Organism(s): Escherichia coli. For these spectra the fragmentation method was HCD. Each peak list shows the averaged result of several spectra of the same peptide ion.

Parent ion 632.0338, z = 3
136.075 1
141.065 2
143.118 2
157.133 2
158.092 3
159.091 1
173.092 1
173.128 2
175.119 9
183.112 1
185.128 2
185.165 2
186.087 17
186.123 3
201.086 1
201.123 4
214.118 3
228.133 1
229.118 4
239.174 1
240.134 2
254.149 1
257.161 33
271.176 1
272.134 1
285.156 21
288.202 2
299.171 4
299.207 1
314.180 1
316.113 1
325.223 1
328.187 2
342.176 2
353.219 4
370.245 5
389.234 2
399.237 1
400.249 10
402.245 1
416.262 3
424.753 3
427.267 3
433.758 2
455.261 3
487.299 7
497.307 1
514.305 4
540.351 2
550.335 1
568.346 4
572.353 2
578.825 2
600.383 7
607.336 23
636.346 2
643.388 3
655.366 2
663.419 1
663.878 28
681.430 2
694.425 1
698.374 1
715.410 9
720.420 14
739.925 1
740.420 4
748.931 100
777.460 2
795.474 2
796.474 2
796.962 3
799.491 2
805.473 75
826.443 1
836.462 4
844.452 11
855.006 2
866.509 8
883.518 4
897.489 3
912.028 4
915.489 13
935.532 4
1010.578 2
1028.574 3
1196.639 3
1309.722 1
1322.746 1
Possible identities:
- AGGVIGILGELDRAGLLNR (prob. 0.99)
Mods: none
Molecular formula: C82H144N26O25
Monoisotopic mass: 1893.0796 Da
Bonds covered: 15 of 18
Matched peaks: 158.09 a3, 175.12 y1, 186.09 b3, 201.12 LD-CO internal, 214.12 GGV internal, 228.13 LN internal, 229.12 LD internal, 257.16 a4, 272.13 y2-NH3, 285.16 b4, 400.25 y7(2+), 402.25 y3, 427.27 a6, 455.26 b6, 514.31 y9(2+), 540.35 a7, 550.34 b7-H2O, 568.35 b7, 572.35 y5, 578.83 y10(2+), 607.34 y11(2+), 643.39 y6, 655.37 y12-NH3(2+), 663.42 b8-H2O, 663.88 y12(2+), 681.43 b8, 720.42 y13(2+), 739.93 y14-H2O(2+), 740.42 y14-NH3(2+), 748.93 y14(2+), 796.47 y15-H2O(2+), 796.96 y15-NH3(2+), 799.49 y7, 805.47 y15(2+), 855.01 y16(2+), 883.52 y17(2+), 897.49 y8-NH3, 912.03 y18(2+), 1010.58 y9-NH3, 1196.64 y11-NH3, 1309.72 y12-NH3, 1322.75 b14